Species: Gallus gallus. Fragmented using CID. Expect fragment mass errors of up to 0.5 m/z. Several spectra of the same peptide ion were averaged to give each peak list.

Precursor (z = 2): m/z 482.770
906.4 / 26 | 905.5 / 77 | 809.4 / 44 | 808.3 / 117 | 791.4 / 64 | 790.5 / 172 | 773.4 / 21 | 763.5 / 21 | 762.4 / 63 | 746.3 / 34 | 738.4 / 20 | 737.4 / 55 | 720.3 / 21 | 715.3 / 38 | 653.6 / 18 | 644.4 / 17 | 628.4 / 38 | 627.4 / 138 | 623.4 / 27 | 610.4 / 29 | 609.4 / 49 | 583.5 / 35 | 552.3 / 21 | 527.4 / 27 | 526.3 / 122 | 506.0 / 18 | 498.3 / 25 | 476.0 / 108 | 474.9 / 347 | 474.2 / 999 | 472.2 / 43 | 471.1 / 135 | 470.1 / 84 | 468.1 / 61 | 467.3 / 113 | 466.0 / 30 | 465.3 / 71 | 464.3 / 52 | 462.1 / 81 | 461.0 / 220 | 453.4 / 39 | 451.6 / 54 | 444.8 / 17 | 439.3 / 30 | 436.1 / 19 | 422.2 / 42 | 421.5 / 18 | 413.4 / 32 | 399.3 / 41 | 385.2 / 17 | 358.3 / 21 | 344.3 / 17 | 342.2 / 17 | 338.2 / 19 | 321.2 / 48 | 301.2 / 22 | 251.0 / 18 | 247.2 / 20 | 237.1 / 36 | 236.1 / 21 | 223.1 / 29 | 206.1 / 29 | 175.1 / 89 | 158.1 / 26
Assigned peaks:
- y1, 175.1
- y2, 338.2
- y3, 439.3
- y4, 552.3
- y5, 623.4
- y6, 737.4
- y7, 808.3
- b3, 342.2
- b5, 526.3
- b6, 627.4
- b7, 790.5
- y1-NH3, 158.1
- y2-NH3, 321.2
- y3-NH3, 422.2
- b6-H2O, 609.4
- b7-NH3, 773.4
- a5, 498.3
- a7, 762.4
- precursor-H2O 2+, 474.2
- b5 M+1, 527.4
- b6 M+1, 628.4
- y6 M+1, 738.4
- y7 M+1, 809.4
Best match: RANAITYR (0.99)
Formula: C41H69N15O12 | Monoisotopic mass: 963.5250 Da | Order not shown by the fragments: none